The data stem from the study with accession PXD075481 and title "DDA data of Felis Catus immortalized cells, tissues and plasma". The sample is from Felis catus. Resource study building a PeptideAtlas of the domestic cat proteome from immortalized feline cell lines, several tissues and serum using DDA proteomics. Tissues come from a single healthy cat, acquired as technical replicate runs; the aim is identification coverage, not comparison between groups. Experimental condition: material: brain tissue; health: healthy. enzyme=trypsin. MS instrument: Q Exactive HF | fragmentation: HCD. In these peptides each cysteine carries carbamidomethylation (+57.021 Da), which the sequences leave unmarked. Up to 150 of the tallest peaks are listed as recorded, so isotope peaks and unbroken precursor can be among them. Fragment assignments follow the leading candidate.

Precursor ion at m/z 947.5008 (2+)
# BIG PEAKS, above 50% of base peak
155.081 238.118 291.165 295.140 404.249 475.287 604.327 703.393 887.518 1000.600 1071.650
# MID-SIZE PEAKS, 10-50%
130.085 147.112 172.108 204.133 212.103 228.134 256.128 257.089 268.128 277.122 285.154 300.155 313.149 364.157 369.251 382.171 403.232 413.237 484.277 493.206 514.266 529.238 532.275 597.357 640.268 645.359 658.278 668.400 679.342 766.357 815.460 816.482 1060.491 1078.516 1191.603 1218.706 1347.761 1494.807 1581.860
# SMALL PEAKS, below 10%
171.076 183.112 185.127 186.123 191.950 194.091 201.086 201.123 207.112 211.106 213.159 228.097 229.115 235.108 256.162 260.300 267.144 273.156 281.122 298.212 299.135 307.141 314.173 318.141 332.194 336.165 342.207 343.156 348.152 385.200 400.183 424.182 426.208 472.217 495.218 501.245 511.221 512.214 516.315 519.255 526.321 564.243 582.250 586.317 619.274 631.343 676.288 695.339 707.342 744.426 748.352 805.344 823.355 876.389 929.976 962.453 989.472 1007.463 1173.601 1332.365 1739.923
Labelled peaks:
y1-NH3: 130.085
y1: 147.112
b2: 155.081
internal LS-H2O: 183.112
internal AL: 185.127
y2-H2O: 186.123
b3-H2O: 194.091
internal EA: 201.086
internal LS: 201.123
y2: 204.133
internal SF-CO: 207.112
internal VE-H2O: 211.106
b3: 212.103
internal IV: 213.159
internal VE: 229.115
internal SF: 235.108
internal PGT-H2O: 238.118
internal PGT: 256.128
y3-H2O: 273.156
a4: 285.154
y3: 291.165
b4-H2O: 295.140
internal LAI: 298.212
internal VEA: 300.155
b4: 313.149
internal EAL: 314.173
internal FAL: 332.194
internal EFA: 348.152
internal ALAI: 369.251
b5-H2O: 382.171
b5: 400.183
internal FALA: 403.232
y4: 404.249
internal AIVE: 413.237
internal FEF: 424.182
y5: 475.287
internal SFEF: 511.221
b6-H2O: 529.238
y6-H2O: 586.317
y6: 604.327
internal PGTSFE: 619.274
b7-H2O: 658.278
b7: 676.288
y7: 703.393
b8-H2O: 805.344
y8: 816.482
b8: 823.355
b9-H2O: 876.389
y9: 887.518
b10-H2O: 989.472
y10: 1000.600
b11-H2O: 1060.491
y11: 1071.650
b11: 1078.516
b12-H2O: 1173.601
b12: 1191.603
y12: 1218.706
y13: 1347.761
y14: 1494.807
y15: 1581.860
y17: 1739.923
Leading candidate: GPGTSFEFALAIVEALSGK
Confidence: 0.99
Modifications: none | Error: -0.7 ppm | Backbone bonds with an ion: 17 of 18 | Organism: Felis catus | Neutral mass: 1892.987 Da | Residues whose order the peaks leave open: G1-P2